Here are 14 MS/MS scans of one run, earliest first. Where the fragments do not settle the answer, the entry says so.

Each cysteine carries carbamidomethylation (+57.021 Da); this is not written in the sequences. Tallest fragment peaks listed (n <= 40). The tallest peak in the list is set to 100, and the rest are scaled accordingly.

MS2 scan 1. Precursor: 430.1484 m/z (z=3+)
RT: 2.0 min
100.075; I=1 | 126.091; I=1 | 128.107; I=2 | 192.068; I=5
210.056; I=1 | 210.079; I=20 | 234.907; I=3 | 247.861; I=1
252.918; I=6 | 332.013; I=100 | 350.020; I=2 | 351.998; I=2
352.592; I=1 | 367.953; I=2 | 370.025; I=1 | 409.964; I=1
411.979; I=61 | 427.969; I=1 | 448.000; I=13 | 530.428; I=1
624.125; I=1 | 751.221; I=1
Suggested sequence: no peptide assigned

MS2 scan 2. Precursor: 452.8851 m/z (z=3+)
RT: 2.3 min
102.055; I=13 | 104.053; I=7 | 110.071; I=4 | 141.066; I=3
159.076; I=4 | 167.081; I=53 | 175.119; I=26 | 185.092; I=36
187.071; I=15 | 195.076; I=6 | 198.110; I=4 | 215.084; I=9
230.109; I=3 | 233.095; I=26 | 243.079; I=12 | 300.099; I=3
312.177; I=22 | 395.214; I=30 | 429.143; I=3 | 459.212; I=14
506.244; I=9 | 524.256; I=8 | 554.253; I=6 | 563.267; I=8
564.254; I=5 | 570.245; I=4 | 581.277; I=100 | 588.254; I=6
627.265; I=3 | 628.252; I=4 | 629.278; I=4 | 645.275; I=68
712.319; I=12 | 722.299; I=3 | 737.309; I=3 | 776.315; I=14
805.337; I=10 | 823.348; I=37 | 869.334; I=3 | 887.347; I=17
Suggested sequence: EENEKRMQHR (30%)
Interpreted peaks:
102.055; I=13 = a1 | 104.053; I=7 = M immonium | 110.071; I=4 = H immonium | 141.066; I=3 = ?
159.076; I=4 = ? | 167.081; I=53 = ? | 175.119; I=26 = y1 | 185.092; I=36 = ?
187.071; I=15 = ? | 195.076; I=6 = ? | 198.110; I=4 = ? | 215.084; I=9 = ?
230.109; I=3 = ? | 233.095; I=26 = ? | 243.079; I=12 = ? | 300.099; I=3 = ?
312.177; I=22 = y2 | 395.214; I=30 = ? | 429.143; I=3 = ? | 459.212; I=14 = b7²⁺
506.244; I=9 = ? | 524.256; I=8 = ? | 554.253; I=6 = y4-NH3 | 563.267; I=8 = ?
564.254; I=5 = ? | 570.245; I=4 = ? | 581.277; I=100 = ? | 588.254; I=6 = ?
627.265; I=3 = ? | 628.252; I=4 = ? | 629.278; I=4 = ? | 645.275; I=68 = ?
712.319; I=12 = ? | 722.299; I=3 = ? | 737.309; I=3 = ? | 776.315; I=14 = ?
805.337; I=10 = ? | 823.348; I=37 = ? | 869.334; I=3 = ? | 887.347; I=17 = ?

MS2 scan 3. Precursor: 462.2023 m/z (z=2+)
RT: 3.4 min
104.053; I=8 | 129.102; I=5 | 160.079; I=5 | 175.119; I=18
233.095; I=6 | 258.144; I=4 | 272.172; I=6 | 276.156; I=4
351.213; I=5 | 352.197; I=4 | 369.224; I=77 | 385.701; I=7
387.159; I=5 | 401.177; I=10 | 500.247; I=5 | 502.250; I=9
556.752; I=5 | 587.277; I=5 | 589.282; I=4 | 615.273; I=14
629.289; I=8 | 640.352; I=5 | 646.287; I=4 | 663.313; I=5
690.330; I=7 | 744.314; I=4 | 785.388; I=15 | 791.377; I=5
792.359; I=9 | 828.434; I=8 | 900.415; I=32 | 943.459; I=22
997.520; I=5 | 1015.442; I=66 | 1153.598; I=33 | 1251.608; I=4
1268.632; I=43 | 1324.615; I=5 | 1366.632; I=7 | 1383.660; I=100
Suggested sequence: MEQCVEK (90%)
Calculated mass: 922.3888 Da
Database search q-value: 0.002
Interpreted peaks:
104.053; I=8 = M immonium | 129.102; I=5 = y1-H2O | 160.079; I=5 = ? | 175.119; I=18 = ?
233.095; I=6 = a2 | 258.144; I=4 = y2-H2O | 272.172; I=6 = ? | 276.156; I=4 = y2
351.213; I=5 = ? | 352.197; I=4 = ? | 369.224; I=77 = ? | 385.701; I=7 = ?
387.159; I=5 = ? | 401.177; I=10 = ? | 500.247; I=5 = ? | 502.250; I=9 = ?
556.752; I=5 = ? | 587.277; I=5 = ? | 589.282; I=4 = ? | 615.273; I=14 = ?
629.289; I=8 = ? | 640.352; I=5 = ? | 646.287; I=4 = y5-NH3 | 663.313; I=5 = y5
690.330; I=7 = ? | 744.314; I=4 = ? | 785.388; I=15 = ? | 791.377; I=5 = ?
792.359; I=9 = y6 | 828.434; I=8 = ? | 900.415; I=32 = ? | 943.459; I=22 = ?
997.520; I=5 = ? | 1015.442; I=66 = ? | 1153.598; I=33 = ? | 1251.608; I=4 = ?
1268.632; I=43 = ? | 1324.615; I=5 = ? | 1366.632; I=7 = ? | 1383.660; I=100 = ?

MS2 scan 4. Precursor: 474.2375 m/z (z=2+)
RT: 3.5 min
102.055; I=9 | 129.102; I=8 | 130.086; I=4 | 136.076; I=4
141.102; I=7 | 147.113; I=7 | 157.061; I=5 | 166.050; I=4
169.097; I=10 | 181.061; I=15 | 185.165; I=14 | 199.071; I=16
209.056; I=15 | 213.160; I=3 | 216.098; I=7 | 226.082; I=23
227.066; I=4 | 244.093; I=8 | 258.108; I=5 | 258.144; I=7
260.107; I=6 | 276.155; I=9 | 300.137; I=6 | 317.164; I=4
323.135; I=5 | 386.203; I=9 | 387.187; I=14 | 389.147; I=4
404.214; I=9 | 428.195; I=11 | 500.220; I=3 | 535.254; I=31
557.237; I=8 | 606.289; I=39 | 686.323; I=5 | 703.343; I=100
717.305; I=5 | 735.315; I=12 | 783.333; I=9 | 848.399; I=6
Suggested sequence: VLESEQDK (90%)
Calculated mass: 946.4607 Da
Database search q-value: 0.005
Interpreted peaks:
102.055; I=9 = E immonium | 129.102; I=8 = y1-H2O | 130.086; I=4 = y1-NH3 | 136.076; I=4 = ?
141.102; I=7 = ? | 147.113; I=7 = y1 | 157.061; I=5 = ? | 166.050; I=4 = ?
169.097; I=10 = ? | 181.061; I=15 = ? | 185.165; I=14 = a2 | 199.071; I=16 = ?
209.056; I=15 = ? | 213.160; I=3 = b2 | 216.098; I=7 = ? | 226.082; I=23 = ?
227.066; I=4 = ? | 244.093; I=8 = ? | 258.108; I=5 = ? | 258.144; I=7 = ?
260.107; I=6 = ? | 276.155; I=9 = ? | 300.137; I=6 = ? | 317.164; I=4 = ?
323.135; I=5 = ? | 386.203; I=9 = ? | 387.187; I=14 = ? | 389.147; I=4 = ?
404.214; I=9 = ? | 428.195; I=11 = ? | 500.220; I=3 = ? | 535.254; I=31 = ?
557.237; I=8 = ? | 606.289; I=39 = ? | 686.323; I=5 = ? | 703.343; I=100 = ?
717.305; I=5 = y6-H2O | 735.315; I=12 = y6 | 783.333; I=9 = ? | 848.399; I=6 = y7

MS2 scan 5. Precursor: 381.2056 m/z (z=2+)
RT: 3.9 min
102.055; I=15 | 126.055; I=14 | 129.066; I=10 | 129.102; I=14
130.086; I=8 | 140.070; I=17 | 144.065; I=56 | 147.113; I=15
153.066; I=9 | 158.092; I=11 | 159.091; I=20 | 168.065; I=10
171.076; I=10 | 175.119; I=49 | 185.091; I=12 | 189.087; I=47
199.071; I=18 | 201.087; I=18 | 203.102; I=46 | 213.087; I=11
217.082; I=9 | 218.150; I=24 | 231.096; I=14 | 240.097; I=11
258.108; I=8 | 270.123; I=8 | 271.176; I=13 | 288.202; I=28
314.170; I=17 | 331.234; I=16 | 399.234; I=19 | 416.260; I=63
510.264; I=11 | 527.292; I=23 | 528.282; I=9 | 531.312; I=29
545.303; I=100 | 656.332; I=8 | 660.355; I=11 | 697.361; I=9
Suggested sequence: TEAELAK (99%)
Calculated mass: 760.3967 Da
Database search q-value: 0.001
Interpreted peaks:
102.055; I=15 = E immonium | 126.055; I=14 = ? | 129.066; I=10 = ? | 129.102; I=14 = y1-H2O
130.086; I=8 = y1-NH3 | 140.070; I=17 = ? | 144.065; I=56 = ? | 147.113; I=15 = y1
153.066; I=9 = ? | 158.092; I=11 = ? | 159.091; I=20 = ? | 168.065; I=10 = ?
171.076; I=10 = ? | 175.119; I=49 = ? | 185.091; I=12 = ? | 189.087; I=47 = ?
199.071; I=18 = ? | 201.087; I=18 = ? | 203.102; I=46 = a2 | 213.087; I=11 = b2-H2O
217.082; I=9 = ? | 218.150; I=24 = y2 | 231.096; I=14 = b2 | 240.097; I=11 = ?
258.108; I=8 = ? | 270.123; I=8 = ? | 271.176; I=13 = ? | 288.202; I=28 = ?
314.170; I=17 = int. AEL | 331.234; I=16 = y3 | 399.234; I=19 = ? | 416.260; I=63 = ?
510.264; I=11 = ? | 527.292; I=23 = ? | 528.282; I=9 = ? | 531.312; I=29 = y5
545.303; I=100 = ? | 656.332; I=8 = ? | 660.355; I=11 = y6 | 697.361; I=9 = ?

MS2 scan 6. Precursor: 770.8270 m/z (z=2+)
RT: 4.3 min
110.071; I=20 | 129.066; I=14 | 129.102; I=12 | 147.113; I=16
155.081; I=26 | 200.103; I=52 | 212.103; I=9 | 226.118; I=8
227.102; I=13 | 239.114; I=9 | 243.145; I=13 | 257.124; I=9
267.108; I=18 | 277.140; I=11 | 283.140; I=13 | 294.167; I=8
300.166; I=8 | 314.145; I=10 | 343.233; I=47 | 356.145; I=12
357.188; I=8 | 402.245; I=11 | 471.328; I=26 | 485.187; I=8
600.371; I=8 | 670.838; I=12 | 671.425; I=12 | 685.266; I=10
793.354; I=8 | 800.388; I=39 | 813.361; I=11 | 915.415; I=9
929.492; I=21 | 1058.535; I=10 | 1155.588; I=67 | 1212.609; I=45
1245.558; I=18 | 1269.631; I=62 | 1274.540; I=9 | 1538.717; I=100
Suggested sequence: no confident match

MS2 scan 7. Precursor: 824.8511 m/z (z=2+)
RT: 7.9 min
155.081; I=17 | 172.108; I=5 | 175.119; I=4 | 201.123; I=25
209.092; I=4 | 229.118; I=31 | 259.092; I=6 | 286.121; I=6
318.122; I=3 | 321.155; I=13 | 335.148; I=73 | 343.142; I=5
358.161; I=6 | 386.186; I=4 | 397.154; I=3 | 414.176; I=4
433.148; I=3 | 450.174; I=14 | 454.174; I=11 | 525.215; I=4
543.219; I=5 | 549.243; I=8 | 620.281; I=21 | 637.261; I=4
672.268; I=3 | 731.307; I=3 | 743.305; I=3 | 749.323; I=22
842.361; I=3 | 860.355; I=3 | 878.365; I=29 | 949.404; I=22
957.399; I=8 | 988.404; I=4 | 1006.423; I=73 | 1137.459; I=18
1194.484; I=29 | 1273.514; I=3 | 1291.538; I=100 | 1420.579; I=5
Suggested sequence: VEEPGMGAEEAVDCR (99%)
Calculated mass: 1647.6869 Da
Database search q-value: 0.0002
Interpreted peaks:
155.081; I=17 = int. PG | 172.108; I=5 = ? | 175.119; I=4 = y1 | 201.123; I=25 = a2
209.092; I=4 = ? | 229.118; I=31 = b2 | 259.092; I=6 = int. EE | 286.121; I=6 = int. PGM
318.122; I=3 = y2-NH3 | 321.155; I=13 = ? | 335.148; I=73 = y2 | 343.142; I=5 = int. PGMG
358.161; I=6 = b3 | 386.186; I=4 = ? | 397.154; I=3 = ? | 414.176; I=4 = int. PGMGA
433.148; I=3 = y3-NH3 | 450.174; I=14 = y3 | 454.174; I=11 = ? | 525.215; I=4 = ?
543.219; I=5 = int. PGMGAE | 549.243; I=8 = y4 | 620.281; I=21 = y5 | 637.261; I=4 = y12-H2O²⁺
672.268; I=3 = ? | 731.307; I=3 = y6-H2O | 743.305; I=3 = ? | 749.323; I=22 = y6
842.361; I=3 = ? | 860.355; I=3 = y7-H2O | 878.365; I=29 = y7 | 949.404; I=22 = y8
957.399; I=8 = ? | 988.404; I=4 = y9-H2O | 1006.423; I=73 = y9 | 1137.459; I=18 = y10
1194.484; I=29 = y11 | 1273.514; I=3 = ? | 1291.538; I=100 = y12 | 1420.579; I=5 = y13

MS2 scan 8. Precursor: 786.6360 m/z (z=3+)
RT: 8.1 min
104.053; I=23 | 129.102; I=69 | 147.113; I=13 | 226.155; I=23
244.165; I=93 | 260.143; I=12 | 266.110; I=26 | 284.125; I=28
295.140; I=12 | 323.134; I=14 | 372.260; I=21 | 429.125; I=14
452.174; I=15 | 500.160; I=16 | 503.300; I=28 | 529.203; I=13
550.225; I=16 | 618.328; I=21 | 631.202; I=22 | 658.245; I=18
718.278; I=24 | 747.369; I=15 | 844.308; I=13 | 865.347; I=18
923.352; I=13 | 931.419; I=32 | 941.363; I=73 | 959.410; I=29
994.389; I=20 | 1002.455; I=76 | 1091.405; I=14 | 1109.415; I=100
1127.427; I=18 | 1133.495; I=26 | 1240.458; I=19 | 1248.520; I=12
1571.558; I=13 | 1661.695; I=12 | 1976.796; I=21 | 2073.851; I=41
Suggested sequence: unassigned

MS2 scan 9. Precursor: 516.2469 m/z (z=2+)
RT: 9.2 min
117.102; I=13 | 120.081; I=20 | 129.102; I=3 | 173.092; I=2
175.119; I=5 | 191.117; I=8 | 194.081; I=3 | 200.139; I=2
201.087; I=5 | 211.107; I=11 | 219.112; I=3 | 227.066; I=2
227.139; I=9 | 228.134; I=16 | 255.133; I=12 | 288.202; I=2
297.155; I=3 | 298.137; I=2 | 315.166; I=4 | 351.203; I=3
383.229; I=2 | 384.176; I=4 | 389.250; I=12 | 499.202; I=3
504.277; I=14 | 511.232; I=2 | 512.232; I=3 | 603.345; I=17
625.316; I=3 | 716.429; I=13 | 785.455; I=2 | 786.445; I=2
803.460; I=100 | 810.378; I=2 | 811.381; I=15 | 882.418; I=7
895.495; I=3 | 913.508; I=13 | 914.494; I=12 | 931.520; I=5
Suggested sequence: unidentified

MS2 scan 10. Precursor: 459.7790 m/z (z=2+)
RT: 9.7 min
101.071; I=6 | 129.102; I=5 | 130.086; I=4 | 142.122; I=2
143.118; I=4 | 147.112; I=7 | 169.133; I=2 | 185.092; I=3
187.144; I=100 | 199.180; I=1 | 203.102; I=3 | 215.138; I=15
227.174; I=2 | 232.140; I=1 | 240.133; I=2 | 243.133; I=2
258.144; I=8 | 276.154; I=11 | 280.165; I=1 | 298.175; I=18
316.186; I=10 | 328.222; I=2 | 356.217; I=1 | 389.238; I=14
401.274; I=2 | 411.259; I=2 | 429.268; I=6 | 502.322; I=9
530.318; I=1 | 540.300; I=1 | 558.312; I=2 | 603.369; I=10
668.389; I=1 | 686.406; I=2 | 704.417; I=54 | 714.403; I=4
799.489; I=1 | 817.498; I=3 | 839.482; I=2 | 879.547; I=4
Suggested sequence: TLTTLLEK (99%)
Calculated mass: 917.5433 Da
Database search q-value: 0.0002
Interpreted peaks:
101.071; I=6 = ? | 129.102; I=5 = y1-H2O | 130.086; I=4 = y1-NH3 | 142.122; I=2 = ?
143.118; I=4 = ? | 147.112; I=7 = y1 | 169.133; I=2 = ? | 185.092; I=3 = int. TT-H2O
187.144; I=100 = a2 | 199.180; I=1 = int. LL-CO | 203.102; I=3 = int. TT | 215.138; I=15 = b2
227.174; I=2 = int. LL | 232.140; I=1 = ? | 240.133; I=2 = ? | 243.133; I=2 = int. LE
258.144; I=8 = y2-H2O | 276.154; I=11 = y2 | 280.165; I=1 = ? | 298.175; I=18 = b3-H2O
316.186; I=10 = b3 | 328.222; I=2 = int. TLL | 356.217; I=1 = int. LLE | 389.238; I=14 = y3
401.274; I=2 = ? | 411.259; I=2 = ? | 429.268; I=6 = int. LTTL | 502.322; I=9 = y4
530.318; I=1 = b5 | 540.300; I=1 = ? | 558.312; I=2 = ? | 603.369; I=10 = y5
668.389; I=1 = ? | 686.406; I=2 = y6-H2O | 704.417; I=54 = y6 | 714.403; I=4 = ?
799.489; I=1 = y7-H2O | 817.498; I=3 = y7 | 839.482; I=2 = ? | 879.547; I=4 = ?

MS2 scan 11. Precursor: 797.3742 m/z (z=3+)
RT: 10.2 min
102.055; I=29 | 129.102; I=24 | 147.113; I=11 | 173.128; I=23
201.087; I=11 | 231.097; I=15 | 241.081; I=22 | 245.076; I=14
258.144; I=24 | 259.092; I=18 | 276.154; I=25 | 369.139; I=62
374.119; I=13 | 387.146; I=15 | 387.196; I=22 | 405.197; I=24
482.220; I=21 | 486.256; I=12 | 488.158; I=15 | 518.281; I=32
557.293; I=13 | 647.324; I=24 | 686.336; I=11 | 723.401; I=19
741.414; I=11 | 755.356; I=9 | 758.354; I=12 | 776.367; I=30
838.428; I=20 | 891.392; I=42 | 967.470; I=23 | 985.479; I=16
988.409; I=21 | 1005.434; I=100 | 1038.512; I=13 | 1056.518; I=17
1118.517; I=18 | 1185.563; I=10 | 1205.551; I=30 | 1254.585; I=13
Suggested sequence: EEQLKIDEAESLNDEELEEK (99%)
Calculated mass: 2389.1020 Da
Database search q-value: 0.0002
Interpreted peaks:
102.055; I=29 = a1 | 129.102; I=24 = y1-H2O | 147.113; I=11 = y1 | 173.128; I=23 = ?
201.087; I=11 = int. EA | 231.097; I=15 = a2 | 241.081; I=22 = b2-H2O | 245.076; I=14 = int. DE
258.144; I=24 = y2-H2O | 259.092; I=18 = b2 | 276.154; I=25 = y2 | 369.139; I=62 = b3-H2O
374.119; I=13 = int. DEE | 387.146; I=15 = b3 | 387.196; I=22 = ? | 405.197; I=24 = y3
482.220; I=21 = b4-H2O | 486.256; I=12 = int. KIDE | 488.158; I=15 = int. NDEE | 518.281; I=32 = y4
557.293; I=13 = ? | 647.324; I=24 = y5 | 686.336; I=11 = ? | 723.401; I=19 = b6-H2O
741.414; I=11 = b6 | 755.356; I=9 = ? | 758.354; I=12 = y6-H2O | 776.367; I=30 = y6
838.428; I=20 = b7-H2O | 891.392; I=42 = y7 | 967.470; I=23 = b8-H2O | 985.479; I=16 = b8
988.409; I=21 = y8-NH3 | 1005.434; I=100 = y8 | 1038.512; I=13 = b9-H2O | 1056.518; I=17 = b9
1118.517; I=18 = y9 | 1185.563; I=10 = b10 | 1205.551; I=30 = y10 | 1254.585; I=13 = b11-H2O

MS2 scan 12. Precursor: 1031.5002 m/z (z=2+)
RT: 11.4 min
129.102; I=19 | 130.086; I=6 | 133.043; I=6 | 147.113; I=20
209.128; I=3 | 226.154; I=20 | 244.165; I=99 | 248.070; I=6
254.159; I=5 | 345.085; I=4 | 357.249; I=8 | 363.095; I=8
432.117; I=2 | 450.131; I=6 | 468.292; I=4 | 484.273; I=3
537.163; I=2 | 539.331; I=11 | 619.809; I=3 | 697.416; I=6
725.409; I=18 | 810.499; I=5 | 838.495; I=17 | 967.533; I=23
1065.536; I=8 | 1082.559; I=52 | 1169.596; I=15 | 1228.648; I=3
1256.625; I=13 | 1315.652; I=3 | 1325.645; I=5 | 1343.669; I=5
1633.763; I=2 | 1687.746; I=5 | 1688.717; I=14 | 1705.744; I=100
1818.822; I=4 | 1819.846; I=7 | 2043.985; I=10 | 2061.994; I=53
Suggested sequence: RPTLAWLEDSSSCSDIPK (99%)
Calculated mass: 2060.9837 Da
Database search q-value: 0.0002
Interpreted peaks:
129.102; I=19 = y1-H2O | 130.086; I=6 = y1-NH3 | 133.043; I=6 = C(cam) immonium | 147.113; I=20 = y1
209.128; I=3 = ? | 226.154; I=20 = y2-H2O | 244.165; I=99 = y2 | 248.070; I=6 = int. SC
254.159; I=5 = b2 | 345.085; I=4 = int. CSD-H2O | 357.249; I=8 = y3 | 363.095; I=8 = int. CSD
432.117; I=2 = ? | 450.131; I=6 = int. SCSD | 468.292; I=4 = b4 | 484.273; I=3 = ?
537.163; I=2 = ? | 539.331; I=11 = b5 | 619.809; I=3 = b11-H2O²⁺ | 697.416; I=6 = a6
725.409; I=18 = b6 | 810.499; I=5 = a7 | 838.495; I=17 = b7 | 967.533; I=23 = b8
1065.536; I=8 = b9-NH3 | 1082.559; I=52 = b9 | 1169.596; I=15 = b10 | 1228.648; I=3 = ?
1256.625; I=13 = b11 | 1315.652; I=3 = ? | 1325.645; I=5 = b12-H2O | 1343.669; I=5 = ?
1633.763; I=2 = ? | 1687.746; I=5 = b15-H2O | 1688.717; I=14 = b15-NH3 | 1705.744; I=100 = b15
1818.822; I=4 = b16 | 1819.846; I=7 = ? | 2043.985; I=10 = ? | 2061.994; I=53 = precursor

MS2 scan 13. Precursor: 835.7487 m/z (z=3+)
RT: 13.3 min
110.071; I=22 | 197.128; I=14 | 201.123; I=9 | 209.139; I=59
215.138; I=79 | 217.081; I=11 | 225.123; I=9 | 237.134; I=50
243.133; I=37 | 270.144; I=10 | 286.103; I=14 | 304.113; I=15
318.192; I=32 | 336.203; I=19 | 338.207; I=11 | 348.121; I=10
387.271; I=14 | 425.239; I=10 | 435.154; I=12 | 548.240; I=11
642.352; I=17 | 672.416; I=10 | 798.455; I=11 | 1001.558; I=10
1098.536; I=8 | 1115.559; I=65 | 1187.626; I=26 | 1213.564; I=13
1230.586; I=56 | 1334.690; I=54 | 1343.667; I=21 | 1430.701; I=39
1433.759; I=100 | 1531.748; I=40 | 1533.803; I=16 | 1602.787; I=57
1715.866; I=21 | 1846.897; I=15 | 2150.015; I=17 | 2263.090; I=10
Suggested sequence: EIISSEMLATSIDGMERPGNLNK (99%)
Calculated mass: 2504.2251 Da
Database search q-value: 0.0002
Interpreted peaks:
110.071; I=22 = ? | 197.128; I=14 = ? | 201.123; I=9 = int. IS | 209.139; I=59 = ?
215.138; I=79 = a2 | 217.081; I=11 = int. SE | 225.123; I=9 = b2-H2O | 237.134; I=50 = ?
243.133; I=37 = b2 | 270.144; I=10 = ? | 286.103; I=14 = int. SSE-H2O | 304.113; I=15 = int. SSE
318.192; I=32 = ? | 336.203; I=19 = ? | 338.207; I=11 = b3-H2O | 348.121; I=10 = int. SEM
387.271; I=14 = ? | 425.239; I=10 = b4-H2O | 435.154; I=12 = int. SSEM | 548.240; I=11 = ?
642.352; I=17 = y6 | 672.416; I=10 = ? | 798.455; I=11 = y7 | 1001.558; I=10 = ?
1098.536; I=8 = y10-NH3 | 1115.559; I=65 = y10 | 1187.626; I=26 = ? | 1213.564; I=13 = y11-NH3
1230.586; I=56 = y11 | 1334.690; I=54 = ? | 1343.667; I=21 = y12 | 1430.701; I=39 = y13
1433.759; I=100 = ? | 1531.748; I=40 = y14 | 1533.803; I=16 = ? | 1602.787; I=57 = y15
1715.866; I=21 = y16 | 1846.897; I=15 = y17 | 2150.015; I=17 = y20 | 2263.090; I=10 = y21

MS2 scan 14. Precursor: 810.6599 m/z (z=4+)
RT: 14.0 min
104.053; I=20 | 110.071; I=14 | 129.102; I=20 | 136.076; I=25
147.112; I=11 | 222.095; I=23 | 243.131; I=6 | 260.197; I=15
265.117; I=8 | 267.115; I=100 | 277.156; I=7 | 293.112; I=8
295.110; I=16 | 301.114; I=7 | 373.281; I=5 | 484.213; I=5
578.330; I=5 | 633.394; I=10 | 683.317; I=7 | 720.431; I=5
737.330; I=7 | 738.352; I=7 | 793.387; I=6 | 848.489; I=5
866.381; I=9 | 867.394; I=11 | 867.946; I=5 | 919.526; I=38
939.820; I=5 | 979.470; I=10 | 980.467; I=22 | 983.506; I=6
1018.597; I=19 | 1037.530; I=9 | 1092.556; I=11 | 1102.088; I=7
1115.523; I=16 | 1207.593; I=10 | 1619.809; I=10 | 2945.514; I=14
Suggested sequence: MYETVDEGLKIEVLYGDEHVAQSPYILK (90%)
Calculated mass: 3238.6108 Da
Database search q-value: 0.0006
Interpreted peaks:
104.053; I=20 = M immonium | 110.071; I=14 = H immonium | 129.102; I=20 = y1-H2O | 136.076; I=25 = Y immonium
147.112; I=11 = y1 | 222.095; I=23 = ? | 243.131; I=6 = ? | 260.197; I=15 = y2
265.117; I=8 = int. YE-CO | 267.115; I=100 = a2 | 277.156; I=7 = int. LY | 293.112; I=8 = int. YE
295.110; I=16 = b2 | 301.114; I=7 = ? | 373.281; I=5 = y3 | 484.213; I=5 = ?
578.330; I=5 = y10²⁺ | 633.394; I=10 = y5 | 683.317; I=7 = ? | 720.431; I=5 = y6
737.330; I=7 = ? | 738.352; I=7 = ? | 793.387; I=6 = ? | 848.489; I=5 = y7
866.381; I=9 = ? | 867.394; I=11 = ? | 867.946; I=5 = ? | 919.526; I=38 = y8
939.820; I=5 = ? | 979.470; I=10 = ? | 980.467; I=22 = ? | 983.506; I=6 = ?
1018.597; I=19 = y9 | 1037.530; I=9 = ? | 1092.556; I=11 = ? | 1102.088; I=7 = ?
1115.523; I=16 = ? | 1207.593; I=10 = ? | 1619.809; I=10 = y14 | 2945.514; I=14 = y26

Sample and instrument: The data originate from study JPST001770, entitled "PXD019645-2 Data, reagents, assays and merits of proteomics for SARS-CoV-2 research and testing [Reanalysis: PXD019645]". Proteolysis: trypsin. Data acquired on Orbitrap Fusion Lumos.